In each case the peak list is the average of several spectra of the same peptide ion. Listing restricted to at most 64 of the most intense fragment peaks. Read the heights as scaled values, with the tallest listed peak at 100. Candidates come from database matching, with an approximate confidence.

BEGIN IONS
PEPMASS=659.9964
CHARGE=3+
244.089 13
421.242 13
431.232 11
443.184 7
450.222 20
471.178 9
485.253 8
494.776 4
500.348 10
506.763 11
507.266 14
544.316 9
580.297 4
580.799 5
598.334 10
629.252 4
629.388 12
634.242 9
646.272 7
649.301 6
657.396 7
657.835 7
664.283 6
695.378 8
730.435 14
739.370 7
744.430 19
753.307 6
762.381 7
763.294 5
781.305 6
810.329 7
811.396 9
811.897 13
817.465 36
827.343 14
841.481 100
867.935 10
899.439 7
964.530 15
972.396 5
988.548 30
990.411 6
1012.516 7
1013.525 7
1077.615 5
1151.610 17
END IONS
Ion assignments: {"841.481": "y(7)", "988.548": "y(8)", "744.430": "y(6)", "1151.610": "y(9)", "827.343": "b(7)", "421.242": "y(7)++", "244.089": "b(2)", "811.897": "y(13)++ iso1", "431.232": "y(3)", "867.935": "y(14)++", "544.316": "y(4)", "471.178": "internal-GSYY", "811.396": "y(13)++", "695.378": "internal-PSLLFH", "646.272": "b(6)-H2O", "657.396": "y(5)", "739.370": "y(11)++", "810.329": "b(7)-NH3", "657.835": "y(10)++", "990.411": "b(8)", "664.283": "b(6)", "972.396": "b(8)-H2O", "494.776": "y(8)++"}
Likeliest peptide: DQIGSYYYFPSLLFHK [high, 99%]
Modifications: none | Share of listed intensity explained: 59% | Bond coverage: 11 of 15 | Stretches of unproven order: D1-Q2, G4-S5, F14-K16

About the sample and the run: Species of origin: Zea mays. Fragmentation: CID.